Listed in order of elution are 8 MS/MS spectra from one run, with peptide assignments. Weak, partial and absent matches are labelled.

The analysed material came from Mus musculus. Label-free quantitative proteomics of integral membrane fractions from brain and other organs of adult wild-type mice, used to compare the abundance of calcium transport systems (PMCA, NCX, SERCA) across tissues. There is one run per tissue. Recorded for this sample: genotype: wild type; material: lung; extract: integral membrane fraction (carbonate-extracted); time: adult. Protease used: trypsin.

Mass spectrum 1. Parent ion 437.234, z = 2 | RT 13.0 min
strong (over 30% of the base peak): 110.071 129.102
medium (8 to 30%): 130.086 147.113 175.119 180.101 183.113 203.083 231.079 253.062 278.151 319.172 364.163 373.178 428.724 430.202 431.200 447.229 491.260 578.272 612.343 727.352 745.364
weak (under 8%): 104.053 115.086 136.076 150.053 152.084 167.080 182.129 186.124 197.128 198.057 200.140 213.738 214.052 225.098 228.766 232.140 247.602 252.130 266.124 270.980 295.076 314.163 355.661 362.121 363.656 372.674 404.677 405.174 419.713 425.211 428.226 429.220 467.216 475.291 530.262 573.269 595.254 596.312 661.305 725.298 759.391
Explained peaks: none made
Peptide call: unknown

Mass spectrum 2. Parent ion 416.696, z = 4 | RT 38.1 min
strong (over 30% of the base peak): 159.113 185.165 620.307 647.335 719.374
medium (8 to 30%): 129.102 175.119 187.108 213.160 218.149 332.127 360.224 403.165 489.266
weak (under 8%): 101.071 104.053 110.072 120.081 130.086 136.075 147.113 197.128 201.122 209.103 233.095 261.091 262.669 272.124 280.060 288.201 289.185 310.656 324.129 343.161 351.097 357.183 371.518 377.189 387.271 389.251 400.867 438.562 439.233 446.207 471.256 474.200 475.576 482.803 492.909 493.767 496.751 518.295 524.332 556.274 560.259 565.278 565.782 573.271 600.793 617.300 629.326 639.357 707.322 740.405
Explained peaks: none made
Peptide call: not identified
Some peaks fit a peptide that may have been co-isolated: IVMEAAAK, 2+, precursor 416.73. Ions: y1 147.11, b2 213.16, y2 218.15, y3 289.19, y4 360.22, y5 489.27, y6 620.31, y7 719.37

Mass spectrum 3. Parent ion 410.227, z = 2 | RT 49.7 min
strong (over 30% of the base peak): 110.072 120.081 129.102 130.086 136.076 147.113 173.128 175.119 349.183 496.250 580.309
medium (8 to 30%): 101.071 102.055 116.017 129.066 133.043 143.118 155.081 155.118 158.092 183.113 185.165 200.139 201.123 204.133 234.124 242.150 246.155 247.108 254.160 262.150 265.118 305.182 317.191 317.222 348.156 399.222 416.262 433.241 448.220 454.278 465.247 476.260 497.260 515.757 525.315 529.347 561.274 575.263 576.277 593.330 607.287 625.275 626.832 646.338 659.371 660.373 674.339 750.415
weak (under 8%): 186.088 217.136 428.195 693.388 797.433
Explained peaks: none made
Peptide call: no reliable match

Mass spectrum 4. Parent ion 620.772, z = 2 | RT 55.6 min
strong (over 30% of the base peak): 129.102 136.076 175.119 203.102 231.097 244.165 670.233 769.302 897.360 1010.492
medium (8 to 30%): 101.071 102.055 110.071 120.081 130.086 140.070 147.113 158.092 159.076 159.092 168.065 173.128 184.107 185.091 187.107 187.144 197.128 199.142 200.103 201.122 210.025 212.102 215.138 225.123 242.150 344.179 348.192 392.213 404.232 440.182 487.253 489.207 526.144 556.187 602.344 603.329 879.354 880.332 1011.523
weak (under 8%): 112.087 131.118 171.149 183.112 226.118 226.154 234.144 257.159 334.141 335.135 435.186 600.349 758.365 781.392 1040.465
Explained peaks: none made
Peptide call: no reliable match

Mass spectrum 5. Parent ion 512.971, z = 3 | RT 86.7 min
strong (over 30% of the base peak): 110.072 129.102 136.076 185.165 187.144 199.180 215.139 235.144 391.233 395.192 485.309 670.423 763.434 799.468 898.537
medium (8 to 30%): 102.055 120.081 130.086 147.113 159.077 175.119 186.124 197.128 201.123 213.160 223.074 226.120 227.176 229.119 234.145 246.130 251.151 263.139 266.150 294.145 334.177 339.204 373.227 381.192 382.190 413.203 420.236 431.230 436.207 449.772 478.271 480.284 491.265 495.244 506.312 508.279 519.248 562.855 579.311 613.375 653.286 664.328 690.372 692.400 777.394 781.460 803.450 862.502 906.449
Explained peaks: none made
Peptide call: no confident match

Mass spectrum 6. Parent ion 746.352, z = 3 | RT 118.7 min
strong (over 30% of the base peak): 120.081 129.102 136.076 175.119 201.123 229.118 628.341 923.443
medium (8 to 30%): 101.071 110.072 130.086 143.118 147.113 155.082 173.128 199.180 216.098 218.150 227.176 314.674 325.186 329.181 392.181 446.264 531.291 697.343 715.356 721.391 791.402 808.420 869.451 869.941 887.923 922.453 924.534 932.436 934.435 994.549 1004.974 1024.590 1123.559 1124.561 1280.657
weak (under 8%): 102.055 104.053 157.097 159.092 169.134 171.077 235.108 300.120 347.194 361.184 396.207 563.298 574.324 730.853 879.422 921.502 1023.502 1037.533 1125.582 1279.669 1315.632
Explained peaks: none made
Peptide call: no confident match
Some peaks fit a peptide that may have been co-isolated: LLDSASQLQGVSDLSFQVEAK, 3+, precursor 745.72. Ions: y1 147.11, y2 218.15, b2 227.18, y3 347.19, y4 446.26, y5 574.32, y6 721.39, y7 808.42, y8 921.50, y10 1123.56

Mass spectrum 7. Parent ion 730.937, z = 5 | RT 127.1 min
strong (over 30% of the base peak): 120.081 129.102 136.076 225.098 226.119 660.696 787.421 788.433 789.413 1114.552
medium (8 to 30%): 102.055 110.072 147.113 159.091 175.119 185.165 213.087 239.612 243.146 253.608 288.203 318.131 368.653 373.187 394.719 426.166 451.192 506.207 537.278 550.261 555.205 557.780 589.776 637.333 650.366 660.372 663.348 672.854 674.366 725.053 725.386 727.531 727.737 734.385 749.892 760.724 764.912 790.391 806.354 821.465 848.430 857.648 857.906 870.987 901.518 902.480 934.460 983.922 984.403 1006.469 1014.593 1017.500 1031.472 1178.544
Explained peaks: none made
Peptide call: no reliable match

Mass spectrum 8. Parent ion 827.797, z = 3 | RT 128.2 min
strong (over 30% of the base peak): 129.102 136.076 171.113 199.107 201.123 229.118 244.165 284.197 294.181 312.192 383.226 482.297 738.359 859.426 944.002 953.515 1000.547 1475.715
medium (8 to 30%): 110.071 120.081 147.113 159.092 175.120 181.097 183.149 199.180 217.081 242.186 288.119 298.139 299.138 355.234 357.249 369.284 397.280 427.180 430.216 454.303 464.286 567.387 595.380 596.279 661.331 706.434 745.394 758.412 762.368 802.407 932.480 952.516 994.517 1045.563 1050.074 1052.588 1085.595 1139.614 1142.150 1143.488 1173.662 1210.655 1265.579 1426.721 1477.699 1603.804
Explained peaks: none made
Peptide call: not identified
Some peaks fit a peptide that may have been co-isolated: IITHPNFNGNTLDNDIMLIKLSSPATLNSR, 4+, precursor 828.19. Ions: y1 175.12, y7 758.41, y9 932.48, b9 994.52, y10 1045.56, y11 1173.66